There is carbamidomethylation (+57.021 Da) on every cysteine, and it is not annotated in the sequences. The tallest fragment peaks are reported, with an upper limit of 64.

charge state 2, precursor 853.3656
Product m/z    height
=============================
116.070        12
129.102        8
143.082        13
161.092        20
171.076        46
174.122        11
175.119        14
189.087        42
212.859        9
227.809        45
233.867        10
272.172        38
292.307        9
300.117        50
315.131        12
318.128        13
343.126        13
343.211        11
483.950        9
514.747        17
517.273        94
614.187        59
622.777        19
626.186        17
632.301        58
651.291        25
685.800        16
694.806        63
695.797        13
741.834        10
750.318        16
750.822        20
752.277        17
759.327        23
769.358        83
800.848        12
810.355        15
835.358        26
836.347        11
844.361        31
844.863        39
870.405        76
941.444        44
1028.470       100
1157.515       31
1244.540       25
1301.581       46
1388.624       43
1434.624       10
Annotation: [(175.119, "y1 +R"), (272.172, "y2 +P"), (343.211, "y3 +A"), (517.273, "y5 +SS"), (632.301, "y6 +D"), (769.358, "y7 +H"), (870.405, "y8 +T"), (941.444, "y9 +A"), (1028.470, "y10 +S"), (514.747, "y10++"), (1157.515, "y11 +E"), (1244.540, "y12 +S"), (622.777, "y12++"), (1301.581, "y13 +G"), (651.291, "y13++"), (1388.624, "y14 +S"), (694.806, "y14++"), (759.327, "y15++ +E"), (189.087, "b2 +ST"), (318.128, "b3 +E"), (685.800, "y14-H2O++"), (750.318, "y15-H2O++"), (750.822, "y15-NH3++"), (800.848, "y16-H2O++"), (171.076, "b2-H2O"), (300.117, "b3-H2O"), (161.092, "a2"), (844.361, "precursor-H2O++"), (844.863, "precursor-NH3++")]
Matches:
1) STESGSESATHDSSAPR 0.99
Modified residues: none; Formula: C65H104N22O32; Theoretical neutral mass: 1704.7187 Da; Precursor error: -1.2 ppm; Share of listed intensity explained: 77%; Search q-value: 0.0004; Organism: Mus musculus; Neutral mass: 1704.717 Da; Specificity: one end was not made by the enzyme; Residues the ladder does not order: S1-T2

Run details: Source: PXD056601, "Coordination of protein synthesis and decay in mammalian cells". Sample organism: Mus musculus. Peptides were generated by digestion with trypsin. The instrument in this experiment was Orbitrap Exploris 480; ions were fragmented by HCD.